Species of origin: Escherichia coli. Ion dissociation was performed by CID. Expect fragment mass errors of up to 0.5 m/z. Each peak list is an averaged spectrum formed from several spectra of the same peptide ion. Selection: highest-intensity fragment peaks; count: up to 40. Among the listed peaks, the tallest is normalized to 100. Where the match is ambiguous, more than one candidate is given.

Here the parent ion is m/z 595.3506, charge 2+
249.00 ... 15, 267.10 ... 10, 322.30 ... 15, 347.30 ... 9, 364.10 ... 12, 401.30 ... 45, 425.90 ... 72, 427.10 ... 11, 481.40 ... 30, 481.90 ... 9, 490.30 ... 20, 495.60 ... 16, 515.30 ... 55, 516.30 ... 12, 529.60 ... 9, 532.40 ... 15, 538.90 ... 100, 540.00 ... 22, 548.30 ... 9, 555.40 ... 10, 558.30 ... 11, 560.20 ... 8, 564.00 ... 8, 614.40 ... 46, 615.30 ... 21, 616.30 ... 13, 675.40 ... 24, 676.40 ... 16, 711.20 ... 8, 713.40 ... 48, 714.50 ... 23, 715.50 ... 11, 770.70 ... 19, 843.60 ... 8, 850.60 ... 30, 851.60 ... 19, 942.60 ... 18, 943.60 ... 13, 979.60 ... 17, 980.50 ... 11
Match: LPEHVVPAVTK - 99%
Mods: none; Elemental formula: C55H92N14O15; Calculated mass: 1188.6867 Da; Residues the ladder does not order: P7-A8, T10-K11
Peak labels: y3 (347.30), y5 (515.30), y6 (614.40), y7 (713.40), y8 (850.60), y8++ (425.90), y9 (979.60), y9++ (490.30), y10++ (538.90), b6 (675.40), b8 (843.60), b9 (942.60), y4-NH3 (401.30), y9-H2O++ (481.40), b5-H2O (558.30), a5 (548.30), y5 M+1 (516.30), y6 M+1 (615.30), y7 M+1 (714.50), y8 M+1 (851.60), b9 M+1 (943.60), y9 M+1 (980.50)